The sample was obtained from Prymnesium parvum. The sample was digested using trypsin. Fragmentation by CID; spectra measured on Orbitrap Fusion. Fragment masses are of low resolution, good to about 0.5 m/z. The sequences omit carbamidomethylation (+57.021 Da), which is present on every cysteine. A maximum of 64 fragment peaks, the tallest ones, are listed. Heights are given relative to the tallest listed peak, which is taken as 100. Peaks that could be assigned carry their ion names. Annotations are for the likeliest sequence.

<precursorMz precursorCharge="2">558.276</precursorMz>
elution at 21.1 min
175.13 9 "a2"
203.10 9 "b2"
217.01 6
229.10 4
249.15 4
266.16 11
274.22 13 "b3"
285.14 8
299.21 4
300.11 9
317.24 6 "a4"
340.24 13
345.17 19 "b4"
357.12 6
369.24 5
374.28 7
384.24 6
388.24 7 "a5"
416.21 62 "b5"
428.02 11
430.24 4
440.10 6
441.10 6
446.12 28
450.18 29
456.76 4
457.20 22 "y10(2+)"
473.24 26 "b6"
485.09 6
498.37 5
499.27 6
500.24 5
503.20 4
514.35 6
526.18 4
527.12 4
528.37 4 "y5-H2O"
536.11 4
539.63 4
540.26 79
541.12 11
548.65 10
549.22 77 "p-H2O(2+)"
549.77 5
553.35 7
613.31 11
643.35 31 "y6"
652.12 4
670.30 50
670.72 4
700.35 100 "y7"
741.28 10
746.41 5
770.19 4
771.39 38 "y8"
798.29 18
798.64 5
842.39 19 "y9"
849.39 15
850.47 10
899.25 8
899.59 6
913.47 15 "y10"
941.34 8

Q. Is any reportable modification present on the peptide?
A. None to report.

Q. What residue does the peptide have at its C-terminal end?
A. Lysine, written K.

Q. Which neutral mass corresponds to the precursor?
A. (m/z − 1.00728) × 2 = 1114.537 Da.

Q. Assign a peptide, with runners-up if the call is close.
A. AMAAAGPEAQAK
How sure: 99%

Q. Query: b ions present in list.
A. b2, b3, b4, b5 and b6.

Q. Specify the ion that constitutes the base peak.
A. m/z 700.35 is due to y7, that is, the last 7 residues (GPEAQAK), charge 1+.